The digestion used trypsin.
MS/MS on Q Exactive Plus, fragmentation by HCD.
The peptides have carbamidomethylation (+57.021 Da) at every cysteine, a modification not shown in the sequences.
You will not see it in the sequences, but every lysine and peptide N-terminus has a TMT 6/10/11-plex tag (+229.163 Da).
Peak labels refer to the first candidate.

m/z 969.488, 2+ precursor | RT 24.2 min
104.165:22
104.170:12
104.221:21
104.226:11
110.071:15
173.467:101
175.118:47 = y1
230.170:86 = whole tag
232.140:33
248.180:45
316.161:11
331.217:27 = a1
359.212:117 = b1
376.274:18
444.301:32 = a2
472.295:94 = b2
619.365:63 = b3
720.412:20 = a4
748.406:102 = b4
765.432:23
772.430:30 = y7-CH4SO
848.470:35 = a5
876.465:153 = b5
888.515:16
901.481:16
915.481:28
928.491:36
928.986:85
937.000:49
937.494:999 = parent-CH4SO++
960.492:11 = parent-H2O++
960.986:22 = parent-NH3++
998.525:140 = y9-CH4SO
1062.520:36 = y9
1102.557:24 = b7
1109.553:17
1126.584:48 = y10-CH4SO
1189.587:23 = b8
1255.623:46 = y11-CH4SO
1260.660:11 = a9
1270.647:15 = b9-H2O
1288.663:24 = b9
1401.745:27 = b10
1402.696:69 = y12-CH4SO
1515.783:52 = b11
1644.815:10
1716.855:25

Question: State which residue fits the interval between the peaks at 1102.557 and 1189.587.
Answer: That is a gap of 87.030, so it matches serine (S) (residue mass 87.032).

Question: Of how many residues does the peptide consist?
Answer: Its length is 14 residues.

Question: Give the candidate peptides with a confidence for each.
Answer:
- EIFEQPESVINTM(ox)R, probability 90%